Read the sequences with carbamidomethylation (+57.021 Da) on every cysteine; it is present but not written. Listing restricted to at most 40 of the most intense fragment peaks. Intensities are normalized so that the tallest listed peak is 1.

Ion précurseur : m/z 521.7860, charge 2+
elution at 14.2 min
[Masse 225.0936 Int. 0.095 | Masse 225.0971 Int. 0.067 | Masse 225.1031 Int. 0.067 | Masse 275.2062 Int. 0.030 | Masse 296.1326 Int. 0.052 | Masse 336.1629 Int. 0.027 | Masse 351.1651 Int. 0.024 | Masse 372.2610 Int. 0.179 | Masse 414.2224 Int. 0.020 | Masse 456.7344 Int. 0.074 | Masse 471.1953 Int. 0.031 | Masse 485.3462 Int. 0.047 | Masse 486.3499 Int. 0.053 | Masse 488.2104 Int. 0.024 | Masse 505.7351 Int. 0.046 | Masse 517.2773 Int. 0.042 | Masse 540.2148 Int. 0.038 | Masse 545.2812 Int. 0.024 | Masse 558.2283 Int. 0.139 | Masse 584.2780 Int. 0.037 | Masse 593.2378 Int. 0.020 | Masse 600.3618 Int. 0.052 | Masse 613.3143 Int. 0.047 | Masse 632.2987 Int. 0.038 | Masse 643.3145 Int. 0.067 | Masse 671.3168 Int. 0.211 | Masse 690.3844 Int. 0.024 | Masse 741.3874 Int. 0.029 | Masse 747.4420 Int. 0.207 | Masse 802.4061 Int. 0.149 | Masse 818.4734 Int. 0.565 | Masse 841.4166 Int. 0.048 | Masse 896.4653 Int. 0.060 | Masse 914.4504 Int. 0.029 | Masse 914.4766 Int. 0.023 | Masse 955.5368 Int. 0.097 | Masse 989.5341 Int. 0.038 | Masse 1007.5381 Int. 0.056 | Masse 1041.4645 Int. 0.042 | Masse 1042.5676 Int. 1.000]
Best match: SHAFDLPKK
Confidence: very strong
Elemental formula: C48H75N13O13
Explained intensity: 72%
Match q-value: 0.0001
Peak identities:
prec	1042.5676
y(7)	818.4734
b(6)	671.3168
y(6)	747.4420
y(3)	372.2610
b(5)	558.2283
y(8)	955.5368
b(2)	225.0971
b(8)	896.4653
b(3)	296.1326
y(5)	600.3618
y(4)	485.3462
b(5)-18	540.2148
int HAFD	471.1953
y(2)	275.2062
b(6)^2+	336.1629

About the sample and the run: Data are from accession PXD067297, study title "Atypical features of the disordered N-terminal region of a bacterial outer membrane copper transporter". The sample comes from Caulobacter vibrioides NA1000. The sample: strain: NA1000; medium: PYE. The protease here was trypsin. Source instrument: timsTOF Pro.